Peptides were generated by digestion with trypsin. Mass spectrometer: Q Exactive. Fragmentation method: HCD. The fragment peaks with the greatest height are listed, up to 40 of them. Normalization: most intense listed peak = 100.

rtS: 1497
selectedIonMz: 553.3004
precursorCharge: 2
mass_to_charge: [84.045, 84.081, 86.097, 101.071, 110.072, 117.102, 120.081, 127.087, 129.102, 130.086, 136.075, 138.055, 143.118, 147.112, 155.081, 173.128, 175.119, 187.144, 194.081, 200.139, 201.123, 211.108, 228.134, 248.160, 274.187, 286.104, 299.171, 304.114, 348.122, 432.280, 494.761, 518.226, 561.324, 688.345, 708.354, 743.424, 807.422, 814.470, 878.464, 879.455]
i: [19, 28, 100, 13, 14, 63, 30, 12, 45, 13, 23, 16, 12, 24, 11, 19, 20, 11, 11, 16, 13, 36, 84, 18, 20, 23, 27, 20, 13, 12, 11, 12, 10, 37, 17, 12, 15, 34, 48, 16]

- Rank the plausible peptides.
  1. VQAVM[Oxidation]EAITK: very high

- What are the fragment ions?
  147.112 [y1], 248.160 [y2], 432.280 [y4], 561.324 [y5], 708.354 [y6], 807.422 [y7], 878.464 [y8], 228.134 [b2], 299.171 [b3], 129.102 [y1-H2O], 130.086 [y1-NH3], 743.424 [y7-CH4SO], 814.470 [y8-CH4SO], 494.761 [y9-H2O++], 211.108 [b2-NH3], 200.139 [a2], 348.122 [internal M[Oxidation]EA], 84.045 [Imm-E-H2O], 84.081 [Imm-K-NH3], 86.097 [Imm-L/I], 101.071 [Imm-Q]